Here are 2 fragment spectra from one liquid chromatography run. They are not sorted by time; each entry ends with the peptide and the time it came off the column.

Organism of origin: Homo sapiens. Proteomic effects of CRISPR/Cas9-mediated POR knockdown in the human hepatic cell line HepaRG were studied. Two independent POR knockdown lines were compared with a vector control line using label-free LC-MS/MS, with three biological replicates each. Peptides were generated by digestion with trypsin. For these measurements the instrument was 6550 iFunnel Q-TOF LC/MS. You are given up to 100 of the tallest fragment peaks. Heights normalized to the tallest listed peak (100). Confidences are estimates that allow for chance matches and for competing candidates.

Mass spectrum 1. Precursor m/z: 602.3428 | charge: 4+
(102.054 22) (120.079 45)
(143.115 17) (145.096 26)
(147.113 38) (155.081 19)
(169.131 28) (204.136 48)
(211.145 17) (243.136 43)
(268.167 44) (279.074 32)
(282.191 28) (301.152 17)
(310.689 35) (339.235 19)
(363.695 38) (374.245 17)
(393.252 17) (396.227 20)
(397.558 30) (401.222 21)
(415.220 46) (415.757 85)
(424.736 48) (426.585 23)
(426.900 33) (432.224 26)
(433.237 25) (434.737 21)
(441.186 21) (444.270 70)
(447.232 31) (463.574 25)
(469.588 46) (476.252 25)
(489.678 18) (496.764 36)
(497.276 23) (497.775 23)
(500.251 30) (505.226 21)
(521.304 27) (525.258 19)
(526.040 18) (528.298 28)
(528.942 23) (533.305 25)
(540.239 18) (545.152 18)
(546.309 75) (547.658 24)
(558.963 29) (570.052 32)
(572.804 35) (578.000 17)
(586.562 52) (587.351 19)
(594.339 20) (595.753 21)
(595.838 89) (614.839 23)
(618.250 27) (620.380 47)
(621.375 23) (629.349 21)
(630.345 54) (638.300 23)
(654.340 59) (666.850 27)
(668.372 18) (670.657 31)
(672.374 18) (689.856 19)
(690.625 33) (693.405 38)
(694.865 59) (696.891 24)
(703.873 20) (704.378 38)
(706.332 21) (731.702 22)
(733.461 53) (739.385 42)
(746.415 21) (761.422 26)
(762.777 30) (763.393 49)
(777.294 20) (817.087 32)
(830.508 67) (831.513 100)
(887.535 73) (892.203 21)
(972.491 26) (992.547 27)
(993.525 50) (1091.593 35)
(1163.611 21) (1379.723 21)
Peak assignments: 147.113 y1, 393.252 y3, 521.304 y4, 620.380 y5, 310.689 y5++, 733.461 y6, 830.508 y7, 415.757 y7++, 887.535 y8, 444.270 y8++, 594.339 b5, 693.405 b6, 992.547 b9, 496.764 b9++, 1091.593 b10, 546.309 b10++, 595.838 b11++, 703.873 b13++, 630.345 b12-H2O++, 694.865 b13-H2O++, 169.131 a2, 268.167 int(LGP), 415.220 int(VVSE), 102.054 imm E, 120.079 imm F
Leading candidate: VPFIHVGNQVVSELGPIVQFVK
Confidence in the match: 0.99
Other contenders: nothing close
Retention time: 46.1 min

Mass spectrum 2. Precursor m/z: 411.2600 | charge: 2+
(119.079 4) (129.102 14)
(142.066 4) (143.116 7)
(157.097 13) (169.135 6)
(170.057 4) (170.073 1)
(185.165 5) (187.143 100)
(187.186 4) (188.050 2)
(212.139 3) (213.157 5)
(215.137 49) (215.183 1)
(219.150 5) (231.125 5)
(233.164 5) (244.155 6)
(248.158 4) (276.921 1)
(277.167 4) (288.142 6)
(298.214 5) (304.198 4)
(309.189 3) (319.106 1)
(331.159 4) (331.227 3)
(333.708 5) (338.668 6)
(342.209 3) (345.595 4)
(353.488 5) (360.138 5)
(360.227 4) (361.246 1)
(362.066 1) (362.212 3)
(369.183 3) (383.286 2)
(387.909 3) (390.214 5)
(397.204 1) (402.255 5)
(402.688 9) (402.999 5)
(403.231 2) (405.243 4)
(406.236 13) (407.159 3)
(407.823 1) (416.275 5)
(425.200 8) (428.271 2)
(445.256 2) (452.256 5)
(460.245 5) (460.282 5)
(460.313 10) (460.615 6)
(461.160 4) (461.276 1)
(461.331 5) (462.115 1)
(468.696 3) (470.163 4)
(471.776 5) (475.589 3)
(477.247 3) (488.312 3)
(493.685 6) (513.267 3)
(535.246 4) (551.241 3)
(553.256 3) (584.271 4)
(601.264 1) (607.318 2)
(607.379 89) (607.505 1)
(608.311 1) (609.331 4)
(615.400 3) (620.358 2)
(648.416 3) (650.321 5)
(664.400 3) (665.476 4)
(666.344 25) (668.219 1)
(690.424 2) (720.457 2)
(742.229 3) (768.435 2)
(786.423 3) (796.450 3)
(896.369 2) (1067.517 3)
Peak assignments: 248.158 y2, 361.246 y3, 460.313 y4, 607.379 y5, 304.198 y5++, 720.457 y6, 215.137 b2, 362.212 b3, 461.276 b4, 129.102 y1-H2O, 187.143 a2, 402.255 prec-H2O++, 360.227 int(IFV)
Leading candidate: TIFVLTK
Confidence in the match: 0.90
Other contenders: nothing close
Retention time: 26.9 min